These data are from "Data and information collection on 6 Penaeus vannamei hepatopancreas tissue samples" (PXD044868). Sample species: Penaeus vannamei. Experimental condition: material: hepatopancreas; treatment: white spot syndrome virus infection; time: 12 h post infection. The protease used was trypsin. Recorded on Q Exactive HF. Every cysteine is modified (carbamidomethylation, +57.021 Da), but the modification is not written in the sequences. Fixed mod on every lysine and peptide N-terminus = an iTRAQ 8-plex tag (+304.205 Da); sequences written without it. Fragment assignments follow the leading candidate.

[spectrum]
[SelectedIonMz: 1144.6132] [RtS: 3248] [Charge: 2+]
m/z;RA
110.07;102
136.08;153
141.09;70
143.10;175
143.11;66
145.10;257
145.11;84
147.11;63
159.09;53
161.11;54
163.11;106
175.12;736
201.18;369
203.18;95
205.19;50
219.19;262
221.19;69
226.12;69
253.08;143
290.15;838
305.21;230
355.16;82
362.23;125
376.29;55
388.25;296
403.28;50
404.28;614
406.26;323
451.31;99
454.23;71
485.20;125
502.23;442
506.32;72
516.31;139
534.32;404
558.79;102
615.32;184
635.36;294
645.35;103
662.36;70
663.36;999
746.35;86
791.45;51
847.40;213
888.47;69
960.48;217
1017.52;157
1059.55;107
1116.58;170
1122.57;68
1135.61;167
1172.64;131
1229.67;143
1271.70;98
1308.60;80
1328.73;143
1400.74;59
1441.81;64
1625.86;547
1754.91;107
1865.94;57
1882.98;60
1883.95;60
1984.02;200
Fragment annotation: 175.12 [y1] | 290.15 [y2] | 502.23 [y4] | 615.32 [y5] | 746.35 [y6] | 847.40 [y7] | 960.48 [y8] | 1059.55 [y9] | 1172.64 [y10] | 1271.70 [y11] | 1400.74 [y12] | 1625.86 [y14] | 1754.91 [y15] | 1882.98 [y16] | 406.26 [b1] | 534.32 [b2] | 663.36 [b3] | 888.47 [b5] | 1017.52 [b6] | 1116.58 [b7] | 1229.67 [b8] | 1328.73 [b9] | 1441.81 [b10] | 485.20 [y4-NH3] | 1865.94 [y16-NH3] | 516.31 [b2-H2O] | 645.35 [b3-H2O] | 506.32 [a2] | 635.36 [a3] | 1135.61 [precursor-H2O(2+)] | 226.12 [int(PQ)] | 355.16 [int(QEP)] | 454.23 [int(PQEV)]
Interpretation: TQEPQEVLVLTMLPDDR [99%]
Modified residues: only the fixed ones | Formula: C92[13C]7H166N25[15N]O33S | Theoretical neutral mass: 2287.2037 Da | Error: +3.6 ppm | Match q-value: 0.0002